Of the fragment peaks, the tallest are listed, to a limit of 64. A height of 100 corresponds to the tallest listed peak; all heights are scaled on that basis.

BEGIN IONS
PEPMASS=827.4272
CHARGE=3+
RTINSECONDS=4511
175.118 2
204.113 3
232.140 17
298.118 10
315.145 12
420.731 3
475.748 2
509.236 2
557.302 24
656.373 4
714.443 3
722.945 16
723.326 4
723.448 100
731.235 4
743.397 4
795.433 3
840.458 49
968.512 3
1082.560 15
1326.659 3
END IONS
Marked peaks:
175.118,y1
232.140,y2
557.302,y5
656.373,y6
743.397,y7
840.458,y8
420.731,y8 2+
968.512,y9
1082.560,y10
315.145,b2
475.748,y9-H2O 2+
298.118,b2-NH3
Proposed peptide: WQLDNWLTK(gg)VNQPSVPLDGR, probability 90%
Mods: a diglycine remnant of ubiquitin on K9; Molecular formula: C111H170N32O33; Calculated mass: 2479.2608 Da; Precursor error: -0.4 ppm; Explained intensity: 51%; Cleavages seen: 9 of 19; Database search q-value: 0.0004; Protein: AF4/FMR2 family member 1 (Aff1, O88573); Location: 500-519; Taxon: Mus musculus; Neutral mass: 2479.260 Da; Order not shown by the fragments: W1-Q2, L3-V10, P16-D18

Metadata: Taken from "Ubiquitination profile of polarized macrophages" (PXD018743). Sample source (organism): Mus musculus. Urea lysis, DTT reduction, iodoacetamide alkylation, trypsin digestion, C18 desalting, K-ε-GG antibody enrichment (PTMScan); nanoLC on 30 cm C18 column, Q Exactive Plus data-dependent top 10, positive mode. Digestion was done with trypsin. Precursors were fragmented using HCD.